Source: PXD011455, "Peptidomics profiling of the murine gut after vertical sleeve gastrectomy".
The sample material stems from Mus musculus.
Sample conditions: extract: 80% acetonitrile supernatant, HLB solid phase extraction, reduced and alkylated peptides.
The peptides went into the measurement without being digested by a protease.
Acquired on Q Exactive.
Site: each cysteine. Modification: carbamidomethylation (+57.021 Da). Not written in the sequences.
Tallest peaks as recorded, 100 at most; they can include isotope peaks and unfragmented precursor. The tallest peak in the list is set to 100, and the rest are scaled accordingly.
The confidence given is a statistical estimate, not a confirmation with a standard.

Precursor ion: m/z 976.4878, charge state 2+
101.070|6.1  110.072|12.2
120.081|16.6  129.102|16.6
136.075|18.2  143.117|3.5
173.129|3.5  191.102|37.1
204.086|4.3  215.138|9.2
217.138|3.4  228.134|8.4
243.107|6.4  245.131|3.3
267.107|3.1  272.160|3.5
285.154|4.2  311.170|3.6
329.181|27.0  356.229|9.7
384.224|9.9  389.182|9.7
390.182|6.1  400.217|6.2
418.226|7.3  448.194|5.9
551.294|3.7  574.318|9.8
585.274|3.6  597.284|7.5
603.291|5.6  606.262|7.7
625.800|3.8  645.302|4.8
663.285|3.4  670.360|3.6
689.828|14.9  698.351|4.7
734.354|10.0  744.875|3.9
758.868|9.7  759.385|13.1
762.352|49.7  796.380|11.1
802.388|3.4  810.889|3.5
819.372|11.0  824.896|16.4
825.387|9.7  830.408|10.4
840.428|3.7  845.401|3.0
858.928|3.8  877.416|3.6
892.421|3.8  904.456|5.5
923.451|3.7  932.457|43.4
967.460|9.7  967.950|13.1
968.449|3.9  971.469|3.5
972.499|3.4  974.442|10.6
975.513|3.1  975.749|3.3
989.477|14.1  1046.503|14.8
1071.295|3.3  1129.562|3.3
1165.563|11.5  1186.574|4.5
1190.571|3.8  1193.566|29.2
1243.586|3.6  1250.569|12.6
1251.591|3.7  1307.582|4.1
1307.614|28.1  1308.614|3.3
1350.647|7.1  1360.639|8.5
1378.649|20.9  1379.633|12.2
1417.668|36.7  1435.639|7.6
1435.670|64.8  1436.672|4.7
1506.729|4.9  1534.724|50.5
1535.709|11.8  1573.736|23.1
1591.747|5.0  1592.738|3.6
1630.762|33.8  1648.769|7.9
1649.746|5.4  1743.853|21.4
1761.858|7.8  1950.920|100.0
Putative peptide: RGSM[+15.9949]GTGVGLGGFGGAGVGGITA [firm]
Calculated mass: 1950.9582 Da
Intensity explained: 66%
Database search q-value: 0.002
Protein: Keratin, type II cytoskeletal 8 (Krt8, P11679)
Residues: 49-71
Species: Mus musculus
Neutral mass: 1950.961 Da
Order not shown by the fragments: R1-M4, G5-T6, T22-A23
Fragment matches: 191.102 y2, 418.226 y5, 574.318 y7, 759.385 y10, 448.194 b4, 606.262 b6, 663.285 b7, 762.352 b8, 819.372 b9, 932.457 b10, 989.477 b11, 1046.503 b12, 1193.566 b13, 597.284 b13++, 1250.569 b14, 625.800 b14++, 1307.614 b15, 1378.649 b16, 689.828 b16++, 1435.670 b17, 1534.724 b18, 1591.747 b19, 796.380 b19++, 1648.769 b20, 824.896 b20++, 1761.858 b21, 400.217 y5-H2O, 698.351 b8-CH4SO, 971.469 b11-H2O, 1129.562 b13-CH4SO, 645.302 b15-H2O++, 1360.639 b16-H2O, 1417.668 b17-H2O, 758.868 b18-H2O++, 1573.736 b19-H2O, 1630.762 b20-H2O, 1743.853 b21-H2O, 923.451 b22-NH3++, 734.354 a8, 904.456 a10, 1350.647 a16, 967.460 prec-H2O++, 215.138 IT internal, 228.134 GLG internal, 243.107 GGAG internal, 272.160 GIT internal, 285.154 GLGG internal, 329.181 GGIT internal, 120.081 imm F, 1308.614 b15 isotope, 1436.672 b17 isotope, 1592.738 b19 isotope